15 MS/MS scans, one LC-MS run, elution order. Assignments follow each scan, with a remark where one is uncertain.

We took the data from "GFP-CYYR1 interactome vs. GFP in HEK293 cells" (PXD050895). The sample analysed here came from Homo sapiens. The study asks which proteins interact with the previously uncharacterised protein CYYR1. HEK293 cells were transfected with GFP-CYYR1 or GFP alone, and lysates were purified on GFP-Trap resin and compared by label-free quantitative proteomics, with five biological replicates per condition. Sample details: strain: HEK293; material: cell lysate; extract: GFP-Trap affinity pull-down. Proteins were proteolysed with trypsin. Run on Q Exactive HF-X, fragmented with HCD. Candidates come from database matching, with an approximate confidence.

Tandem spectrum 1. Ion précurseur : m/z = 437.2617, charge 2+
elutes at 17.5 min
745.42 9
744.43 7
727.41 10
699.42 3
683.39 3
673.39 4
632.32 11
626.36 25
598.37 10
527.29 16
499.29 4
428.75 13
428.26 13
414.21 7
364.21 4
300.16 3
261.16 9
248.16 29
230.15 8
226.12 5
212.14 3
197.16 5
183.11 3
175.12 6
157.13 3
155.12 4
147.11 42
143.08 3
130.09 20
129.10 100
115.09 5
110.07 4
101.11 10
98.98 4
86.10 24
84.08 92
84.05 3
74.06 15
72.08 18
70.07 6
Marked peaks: 147.11 -> y1 +K, 248.16 -> y2 +T, 414.21 -> b3 +RQE, 527.29 -> b4 +L, 626.36 -> b5 +V, 727.41 -> b6 +T, 364.21 -> b6^2+, 129.10 -> y1-18, 130.09 -> y1-17, 230.15 -> y2-18, 598.37 -> a5, 699.42 -> a6, 428.26 -> prec-18^2+, 428.75 -> prec-17^2+, 72.08 -> immonium V, 74.06 -> immonium T, 84.05 -> immonium E-18, 84.08 -> immonium K-17, 86.10 -> immonium L/I, 101.11 -> immonium K
Top candidate: RQELVTK - 70%

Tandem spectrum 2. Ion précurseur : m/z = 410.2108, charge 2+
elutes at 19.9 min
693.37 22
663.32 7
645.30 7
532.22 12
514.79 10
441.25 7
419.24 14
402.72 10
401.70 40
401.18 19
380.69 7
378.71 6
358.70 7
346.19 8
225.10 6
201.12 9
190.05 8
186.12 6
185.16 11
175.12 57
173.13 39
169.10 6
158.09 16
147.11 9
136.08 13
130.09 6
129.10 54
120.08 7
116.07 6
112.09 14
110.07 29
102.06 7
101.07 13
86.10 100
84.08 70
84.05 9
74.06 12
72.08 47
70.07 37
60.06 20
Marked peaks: -
Top candidate: no confident match

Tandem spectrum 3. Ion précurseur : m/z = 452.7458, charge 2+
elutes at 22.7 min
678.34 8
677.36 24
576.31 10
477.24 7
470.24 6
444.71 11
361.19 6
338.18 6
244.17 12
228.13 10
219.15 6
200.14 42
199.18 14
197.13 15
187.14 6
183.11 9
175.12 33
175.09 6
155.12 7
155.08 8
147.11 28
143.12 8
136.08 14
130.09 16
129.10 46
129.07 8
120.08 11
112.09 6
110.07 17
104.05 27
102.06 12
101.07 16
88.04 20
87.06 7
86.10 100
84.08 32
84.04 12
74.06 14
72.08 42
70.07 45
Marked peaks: -
Top candidate: no peptide assigned

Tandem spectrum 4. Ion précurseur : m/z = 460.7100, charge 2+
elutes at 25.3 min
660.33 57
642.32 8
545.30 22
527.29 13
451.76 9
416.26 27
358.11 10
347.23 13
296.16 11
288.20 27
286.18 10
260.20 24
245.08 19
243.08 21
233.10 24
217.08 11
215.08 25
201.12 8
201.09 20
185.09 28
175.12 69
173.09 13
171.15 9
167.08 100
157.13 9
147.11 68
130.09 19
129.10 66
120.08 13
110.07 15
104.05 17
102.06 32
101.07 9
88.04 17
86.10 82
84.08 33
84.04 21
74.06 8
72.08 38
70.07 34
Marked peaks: 175.12 -> y1 +R, 288.20 -> y2 +I, 416.26 -> y3 +Q, 545.30 -> y4 +E, 660.33 -> y5 +D, 527.29 -> y4-18, 642.32 -> y5-18, 243.08 -> b2-18, 358.11 -> b3-18, 102.06 -> a1, 233.10 -> a2, 84.04 -> immonium E-18, 86.10 -> immonium L/I, 88.04 -> immonium D, 101.07 -> immonium Q, 104.05 -> immonium M
Top candidate: EMDEQIR - 95%
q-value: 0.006
Residues whose order the peaks leave open: E1-M2

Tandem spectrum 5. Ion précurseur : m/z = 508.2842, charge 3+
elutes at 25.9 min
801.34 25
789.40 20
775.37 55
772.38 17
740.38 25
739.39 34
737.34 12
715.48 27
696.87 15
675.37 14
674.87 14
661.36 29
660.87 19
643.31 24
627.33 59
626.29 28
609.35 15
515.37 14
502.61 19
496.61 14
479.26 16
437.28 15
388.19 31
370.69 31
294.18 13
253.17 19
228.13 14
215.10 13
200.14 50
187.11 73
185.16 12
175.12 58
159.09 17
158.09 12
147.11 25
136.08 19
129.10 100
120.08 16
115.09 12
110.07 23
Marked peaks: -
Top candidate: none found

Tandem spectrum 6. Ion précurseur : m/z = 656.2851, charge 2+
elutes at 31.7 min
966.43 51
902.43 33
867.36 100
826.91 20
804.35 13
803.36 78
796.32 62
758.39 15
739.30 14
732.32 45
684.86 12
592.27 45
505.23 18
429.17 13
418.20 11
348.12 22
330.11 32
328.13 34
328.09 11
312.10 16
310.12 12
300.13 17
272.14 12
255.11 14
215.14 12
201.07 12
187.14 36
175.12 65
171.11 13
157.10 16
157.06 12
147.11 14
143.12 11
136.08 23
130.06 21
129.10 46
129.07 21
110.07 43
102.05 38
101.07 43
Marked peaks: -
Top candidate: none found

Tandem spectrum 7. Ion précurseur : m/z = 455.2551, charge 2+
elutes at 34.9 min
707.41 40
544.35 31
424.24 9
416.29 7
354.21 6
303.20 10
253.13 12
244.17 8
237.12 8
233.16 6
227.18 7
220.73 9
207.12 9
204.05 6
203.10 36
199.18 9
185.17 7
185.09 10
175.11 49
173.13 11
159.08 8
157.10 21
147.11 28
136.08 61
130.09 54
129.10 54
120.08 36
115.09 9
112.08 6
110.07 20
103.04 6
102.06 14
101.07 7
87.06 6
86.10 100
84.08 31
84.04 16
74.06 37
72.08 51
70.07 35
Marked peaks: -
Top candidate: none found

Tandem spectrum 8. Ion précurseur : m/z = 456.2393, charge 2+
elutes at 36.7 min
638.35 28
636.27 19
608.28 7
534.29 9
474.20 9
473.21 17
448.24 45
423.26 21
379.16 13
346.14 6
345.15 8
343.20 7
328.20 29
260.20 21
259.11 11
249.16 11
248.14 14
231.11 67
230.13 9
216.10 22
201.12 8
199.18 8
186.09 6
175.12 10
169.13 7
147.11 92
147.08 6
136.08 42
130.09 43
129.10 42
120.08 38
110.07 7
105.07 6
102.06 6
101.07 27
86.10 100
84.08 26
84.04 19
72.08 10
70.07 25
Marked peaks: -
Top candidate: unknown

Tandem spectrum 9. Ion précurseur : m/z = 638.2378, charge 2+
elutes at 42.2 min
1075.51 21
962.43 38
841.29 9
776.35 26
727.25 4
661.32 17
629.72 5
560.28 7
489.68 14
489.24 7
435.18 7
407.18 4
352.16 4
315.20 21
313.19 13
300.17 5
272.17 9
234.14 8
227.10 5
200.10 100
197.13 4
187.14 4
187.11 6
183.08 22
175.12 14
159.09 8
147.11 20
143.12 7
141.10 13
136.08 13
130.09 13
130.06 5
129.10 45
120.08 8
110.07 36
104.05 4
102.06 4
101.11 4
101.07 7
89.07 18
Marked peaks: -
Top candidate: no confident match

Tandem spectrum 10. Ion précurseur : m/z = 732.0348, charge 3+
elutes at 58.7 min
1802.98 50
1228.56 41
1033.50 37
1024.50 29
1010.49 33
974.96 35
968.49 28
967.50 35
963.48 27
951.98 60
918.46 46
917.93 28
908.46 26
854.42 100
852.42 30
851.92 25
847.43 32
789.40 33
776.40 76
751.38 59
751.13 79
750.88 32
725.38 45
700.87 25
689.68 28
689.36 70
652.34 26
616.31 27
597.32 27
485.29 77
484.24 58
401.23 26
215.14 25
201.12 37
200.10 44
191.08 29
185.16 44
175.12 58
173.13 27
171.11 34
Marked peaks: 401.23 -> y7^2+, 616.31 -> y10^2+ +WDE, 851.92 -> y14^2+, 951.98 -> y16^2+ +SL, 963.48 -> b9, 917.93 -> b16^2+, 974.96 -> b17^2+ +N, 1024.50 -> b18^2+ +V, 852.42 -> y14^2+ isotope
Top candidate: GAYSLSIRDWDEIRGDNVK - 99%
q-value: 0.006
Residues whose order the peaks leave open: G1-Y3, S4-L5, S6-D9, W10-E12, I13-D16

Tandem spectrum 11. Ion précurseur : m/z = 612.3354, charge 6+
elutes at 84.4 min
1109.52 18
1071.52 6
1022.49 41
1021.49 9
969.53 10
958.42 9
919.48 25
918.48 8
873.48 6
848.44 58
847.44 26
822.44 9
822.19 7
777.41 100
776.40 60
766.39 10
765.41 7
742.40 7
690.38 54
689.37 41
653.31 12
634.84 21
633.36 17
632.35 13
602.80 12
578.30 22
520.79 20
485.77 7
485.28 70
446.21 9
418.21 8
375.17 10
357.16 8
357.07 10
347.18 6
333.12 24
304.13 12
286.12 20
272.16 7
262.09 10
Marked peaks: -
Top candidate: no peptide assigned

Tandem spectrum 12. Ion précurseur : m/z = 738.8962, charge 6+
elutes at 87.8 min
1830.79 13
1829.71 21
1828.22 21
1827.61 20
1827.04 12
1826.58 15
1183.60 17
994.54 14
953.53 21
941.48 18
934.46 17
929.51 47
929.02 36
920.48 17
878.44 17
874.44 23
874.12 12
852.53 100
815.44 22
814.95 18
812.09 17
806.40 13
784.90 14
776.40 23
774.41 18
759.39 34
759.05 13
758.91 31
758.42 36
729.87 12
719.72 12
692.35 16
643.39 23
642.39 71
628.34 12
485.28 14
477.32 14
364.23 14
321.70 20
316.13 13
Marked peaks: -
Top candidate: no peptide assigned

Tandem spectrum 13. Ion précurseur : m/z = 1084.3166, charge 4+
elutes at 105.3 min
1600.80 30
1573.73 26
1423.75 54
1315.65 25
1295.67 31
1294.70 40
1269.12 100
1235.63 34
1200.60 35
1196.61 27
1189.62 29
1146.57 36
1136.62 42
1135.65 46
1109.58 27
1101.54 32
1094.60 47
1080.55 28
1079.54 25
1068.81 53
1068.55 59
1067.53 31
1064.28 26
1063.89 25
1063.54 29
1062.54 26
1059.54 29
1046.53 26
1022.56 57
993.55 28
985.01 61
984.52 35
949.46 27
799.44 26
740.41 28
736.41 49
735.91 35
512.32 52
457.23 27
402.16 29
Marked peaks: -
Top candidate: no reliable match

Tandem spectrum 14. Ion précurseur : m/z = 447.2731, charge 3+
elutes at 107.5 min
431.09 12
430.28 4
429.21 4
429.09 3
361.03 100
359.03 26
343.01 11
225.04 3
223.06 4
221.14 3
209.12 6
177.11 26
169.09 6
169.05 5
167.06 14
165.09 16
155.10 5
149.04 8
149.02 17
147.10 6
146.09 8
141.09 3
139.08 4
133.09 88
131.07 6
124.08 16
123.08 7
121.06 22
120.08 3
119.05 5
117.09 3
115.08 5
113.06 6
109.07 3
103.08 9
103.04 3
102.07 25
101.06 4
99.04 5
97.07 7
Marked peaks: -
Top candidate: KKPNPNTSKVVK - 50%

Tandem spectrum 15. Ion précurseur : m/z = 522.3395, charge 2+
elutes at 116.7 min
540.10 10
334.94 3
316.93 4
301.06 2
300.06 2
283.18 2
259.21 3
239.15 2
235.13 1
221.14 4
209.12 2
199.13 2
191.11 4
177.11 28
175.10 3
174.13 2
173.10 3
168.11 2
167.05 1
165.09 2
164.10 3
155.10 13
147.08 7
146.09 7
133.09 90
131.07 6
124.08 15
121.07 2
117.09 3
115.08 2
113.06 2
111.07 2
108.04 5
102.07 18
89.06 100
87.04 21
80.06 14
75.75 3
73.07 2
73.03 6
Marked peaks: -
Top candidate: no reliable match